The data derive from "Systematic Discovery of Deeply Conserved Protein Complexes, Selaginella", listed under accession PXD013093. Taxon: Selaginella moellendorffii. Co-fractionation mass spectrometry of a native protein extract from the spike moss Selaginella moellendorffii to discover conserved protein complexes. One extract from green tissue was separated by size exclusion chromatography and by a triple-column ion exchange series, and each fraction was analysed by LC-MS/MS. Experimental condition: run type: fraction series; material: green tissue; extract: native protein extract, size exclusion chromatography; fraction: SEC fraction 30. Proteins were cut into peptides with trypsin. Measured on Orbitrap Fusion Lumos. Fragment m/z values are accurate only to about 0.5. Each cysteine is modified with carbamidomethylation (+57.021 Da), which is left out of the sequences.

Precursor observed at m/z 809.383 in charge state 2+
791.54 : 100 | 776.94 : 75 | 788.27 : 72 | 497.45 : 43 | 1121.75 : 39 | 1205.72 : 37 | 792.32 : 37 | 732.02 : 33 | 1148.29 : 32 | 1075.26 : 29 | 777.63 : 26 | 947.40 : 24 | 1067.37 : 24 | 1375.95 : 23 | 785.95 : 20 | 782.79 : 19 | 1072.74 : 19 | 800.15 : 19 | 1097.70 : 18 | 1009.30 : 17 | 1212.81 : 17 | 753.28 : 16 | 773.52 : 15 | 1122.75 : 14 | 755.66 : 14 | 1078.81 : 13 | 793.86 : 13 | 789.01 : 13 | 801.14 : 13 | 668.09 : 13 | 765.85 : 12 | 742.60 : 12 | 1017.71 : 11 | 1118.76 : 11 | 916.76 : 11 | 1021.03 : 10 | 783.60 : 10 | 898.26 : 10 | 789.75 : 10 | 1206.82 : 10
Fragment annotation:
1017.71  y10
1118.76  y11 +T
1205.72  y12 +S
947.40  b9-NH3
1206.82  y12+i
Plausible peptides:
#1 NQGLSTTDM(+15.99)VALSGAH: medium
Observed mass: 1616.751 Da